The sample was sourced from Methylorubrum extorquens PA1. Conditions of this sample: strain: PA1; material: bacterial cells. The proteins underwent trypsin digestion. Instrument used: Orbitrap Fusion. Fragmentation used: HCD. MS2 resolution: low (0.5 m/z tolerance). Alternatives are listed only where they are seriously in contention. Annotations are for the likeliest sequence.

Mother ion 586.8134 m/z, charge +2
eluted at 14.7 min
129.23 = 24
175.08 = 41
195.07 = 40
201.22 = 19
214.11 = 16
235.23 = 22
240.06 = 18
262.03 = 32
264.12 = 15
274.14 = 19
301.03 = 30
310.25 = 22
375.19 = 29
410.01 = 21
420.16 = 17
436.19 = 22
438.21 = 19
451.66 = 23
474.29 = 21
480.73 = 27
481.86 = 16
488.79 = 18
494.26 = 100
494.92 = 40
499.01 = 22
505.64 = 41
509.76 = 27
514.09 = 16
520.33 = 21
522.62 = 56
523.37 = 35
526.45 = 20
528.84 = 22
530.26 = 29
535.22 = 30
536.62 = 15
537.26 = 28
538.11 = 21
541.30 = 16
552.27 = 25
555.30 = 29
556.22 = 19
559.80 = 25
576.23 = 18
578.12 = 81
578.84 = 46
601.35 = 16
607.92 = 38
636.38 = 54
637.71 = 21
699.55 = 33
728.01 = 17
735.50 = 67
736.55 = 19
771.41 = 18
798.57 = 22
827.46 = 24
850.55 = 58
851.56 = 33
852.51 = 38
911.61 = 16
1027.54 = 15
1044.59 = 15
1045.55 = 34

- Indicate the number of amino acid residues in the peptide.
  Number of residues: 10.

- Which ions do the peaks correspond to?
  {"y_1 +R": 175.08, "y_3 +FN": 436.19, "y_4 +V": 535.22, "y_5 +T": 636.38, "y_6 +V": 735.50, "y_7 +D": 850.55, "y_8++ +H": 494.26, "y_9 +G": 1044.59, "y_9++": 522.62, "b_4": 438.21, "b_5 +V": 537.26, "y_9-NH3": 1027.54, "b_4-H2O": 420.16, "b_5-NH3": 520.33, "prec-H2O++": 578.12, "y_6 M+1": 736.55, "y_7 M+1": 851.56}

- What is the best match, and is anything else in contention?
  KGHDVTVFNR (near certain)

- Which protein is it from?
  Putative 2-hydroxy-3-oxopropionate reductase (TK0001_3150, A0A2N9AR35), residues 23 to 32; it is shared, with other genes numbering 1.

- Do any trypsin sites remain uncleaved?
  The number of missed sites is 1: after K1.

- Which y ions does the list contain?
  y1, y3, y4, y5, y6, y7, y8 and y9.